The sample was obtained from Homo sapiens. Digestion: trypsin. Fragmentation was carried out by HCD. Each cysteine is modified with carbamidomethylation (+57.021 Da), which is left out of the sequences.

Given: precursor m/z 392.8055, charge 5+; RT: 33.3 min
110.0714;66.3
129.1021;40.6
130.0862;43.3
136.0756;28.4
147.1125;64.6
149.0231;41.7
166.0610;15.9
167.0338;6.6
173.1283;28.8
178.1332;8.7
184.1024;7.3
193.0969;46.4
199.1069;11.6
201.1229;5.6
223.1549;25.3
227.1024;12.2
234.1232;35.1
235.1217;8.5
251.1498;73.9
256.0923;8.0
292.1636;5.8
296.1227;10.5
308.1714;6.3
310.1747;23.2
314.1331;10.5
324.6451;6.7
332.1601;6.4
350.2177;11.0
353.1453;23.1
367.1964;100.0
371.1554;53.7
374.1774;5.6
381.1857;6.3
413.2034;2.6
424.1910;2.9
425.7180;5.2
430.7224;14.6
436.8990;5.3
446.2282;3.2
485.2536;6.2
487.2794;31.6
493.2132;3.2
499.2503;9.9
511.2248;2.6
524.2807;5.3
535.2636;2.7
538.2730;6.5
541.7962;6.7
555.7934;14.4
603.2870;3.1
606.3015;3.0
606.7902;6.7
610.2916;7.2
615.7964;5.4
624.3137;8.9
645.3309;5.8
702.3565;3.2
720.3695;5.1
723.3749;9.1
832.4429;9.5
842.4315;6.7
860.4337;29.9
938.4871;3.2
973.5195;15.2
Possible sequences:
1. LHGSAASHVLHPESGLGYK (0.99)
Modifications: none
Monoisotopic mass: 1958.9963 Da
Precursor mass error: -2.6 ppm
Backbone bonds with an ion: 11 of 18
Protein: Terminal nucleotidyltransferase 5B (TENT5B, Q96A09)
Species: Homo sapiens
Order not fixed by the main ion series: L1-H2, S4-S7, P12-E13, S14-L16
Peaks accounted for: 110.0714 -> imm H; 129.1021 -> y1-H2O; 130.0862 -> y1-NH3; 136.0756 -> imm Y; 147.1125 -> y1; 184.1024 -> y3++; 199.1069 -> internal-PE-CO; 223.1549 -> a2; 227.1024 -> internal-PE; 251.1498 -> b2; 292.1636 -> y2-H2O; 296.1227 -> internal-PES-H2O; 308.1714 -> b3; 310.1747 -> y2; 314.1331 -> internal-PES; 350.2177 -> internal-HVL; 367.1964 -> y3; 371.1554 -> internal-PESG; 381.1857 -> b8++; 425.7180 -> y8++; 430.7224 -> b9++; 446.2282 -> b13+++; 487.2794 -> internal-HVLH; 555.7934 -> b11++; 606.3015 -> b7-H2O; 624.3137 -> b7; 832.4429 -> a9; 842.4315 -> b9-H2O; 860.4337 -> b9; 973.5195 -> b10